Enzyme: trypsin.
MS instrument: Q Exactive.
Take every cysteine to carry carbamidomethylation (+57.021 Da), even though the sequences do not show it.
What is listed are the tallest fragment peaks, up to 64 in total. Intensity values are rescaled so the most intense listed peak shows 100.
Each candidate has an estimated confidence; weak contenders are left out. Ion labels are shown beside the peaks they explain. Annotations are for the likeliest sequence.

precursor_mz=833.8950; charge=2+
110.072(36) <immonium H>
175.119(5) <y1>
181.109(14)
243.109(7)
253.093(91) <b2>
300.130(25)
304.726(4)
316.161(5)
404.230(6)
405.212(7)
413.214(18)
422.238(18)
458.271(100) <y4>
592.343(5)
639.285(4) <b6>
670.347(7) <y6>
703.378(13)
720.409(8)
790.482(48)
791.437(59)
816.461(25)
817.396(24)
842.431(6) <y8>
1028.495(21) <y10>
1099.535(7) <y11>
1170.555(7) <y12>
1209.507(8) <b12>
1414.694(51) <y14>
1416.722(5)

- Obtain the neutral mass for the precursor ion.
  Subtract 1.00728 from the m/z and multiply the result by 2: 1665.775 Da.

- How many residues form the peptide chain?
  The peptide has 16 residues.

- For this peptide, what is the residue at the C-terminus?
  R, arginine.

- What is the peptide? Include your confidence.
  HDPFAAGEATPDPSVR [99%]

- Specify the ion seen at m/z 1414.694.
  Ion: y14. m/z: 1414.694. Corresponds to the last 14 residues (PFAAGEATPDPSVR), charge 1+.

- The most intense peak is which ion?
  You are looking at y4 at m/z 458.271, which corresponds to the last 4 residues (PSVR), charge 1+.

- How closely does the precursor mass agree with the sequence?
  The theoretical m/z is 833.8946, which gives an error of +0.4 ppm.